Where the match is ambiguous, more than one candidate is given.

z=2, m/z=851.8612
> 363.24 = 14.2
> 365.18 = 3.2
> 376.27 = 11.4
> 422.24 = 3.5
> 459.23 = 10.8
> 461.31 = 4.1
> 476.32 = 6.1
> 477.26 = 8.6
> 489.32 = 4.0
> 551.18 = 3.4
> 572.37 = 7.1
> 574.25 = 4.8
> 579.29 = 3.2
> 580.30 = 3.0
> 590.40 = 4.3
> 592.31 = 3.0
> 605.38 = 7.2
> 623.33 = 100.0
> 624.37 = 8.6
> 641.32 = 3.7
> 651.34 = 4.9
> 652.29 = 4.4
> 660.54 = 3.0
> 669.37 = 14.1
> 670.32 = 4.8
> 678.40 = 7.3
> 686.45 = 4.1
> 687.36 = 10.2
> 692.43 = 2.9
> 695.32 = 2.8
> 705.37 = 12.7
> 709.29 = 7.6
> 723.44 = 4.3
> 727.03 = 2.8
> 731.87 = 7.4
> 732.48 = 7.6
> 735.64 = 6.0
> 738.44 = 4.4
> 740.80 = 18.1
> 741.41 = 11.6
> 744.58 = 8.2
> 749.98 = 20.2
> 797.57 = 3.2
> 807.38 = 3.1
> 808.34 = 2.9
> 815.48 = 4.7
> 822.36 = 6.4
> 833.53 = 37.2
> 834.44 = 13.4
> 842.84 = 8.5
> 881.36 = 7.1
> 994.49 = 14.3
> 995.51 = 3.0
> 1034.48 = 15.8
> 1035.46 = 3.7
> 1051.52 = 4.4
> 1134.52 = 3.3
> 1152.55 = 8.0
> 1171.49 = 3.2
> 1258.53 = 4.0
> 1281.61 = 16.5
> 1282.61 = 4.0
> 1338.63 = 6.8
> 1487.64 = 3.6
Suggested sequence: SQTQSHPDLGTEGC(+57.02)W (confidence 0.99)
Modified residues: carbamidomethylation on C14
Elemental formula: C70H103N21O27S
Calculated monoisotopic mass: 1701.7053 Da
Cleavages seen: 11 of 14
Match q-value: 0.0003
Neutral mass: 1701.708 Da
Peptide ends: one end was not made by the enzyme
Order not fixed by the main ion series: S1-Q2, T3-Q4, P7-D8
Labelled peaks:
b14 2+ 749.98
b14-H2O 2+ 740.80
b12 1281.61
y9 1034.48
b9 994.49
b6 669.37
parent-H2O 2+ 842.84
y13 2+ 744.58
b11 1152.55
y6 709.29
b8 881.36
b13 1338.63
y7 822.36
b6-H2O 651.34
b6 isotope 670.32
b10 1051.52
a7 738.44
y11 1258.53
b12 isotope 1282.61
y9 isotope 1035.46
a6 641.32
y13 1487.64
y3 422.24
y4 551.18
b11-H2O 1134.52
y10 1171.49
y2 365.18
b9 isotope 995.51

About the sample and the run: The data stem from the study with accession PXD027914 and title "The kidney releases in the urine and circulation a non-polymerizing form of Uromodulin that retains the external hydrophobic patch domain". Derived from Homo sapiens. Recorded for this sample: method: Orbitrap Fusion Lumos, chymotrypsin digest, CID. Protease: chymotrypsin. The spectra were recorded with CID fragmentation. The fragment scans are low resolution (about ±0.5 m/z).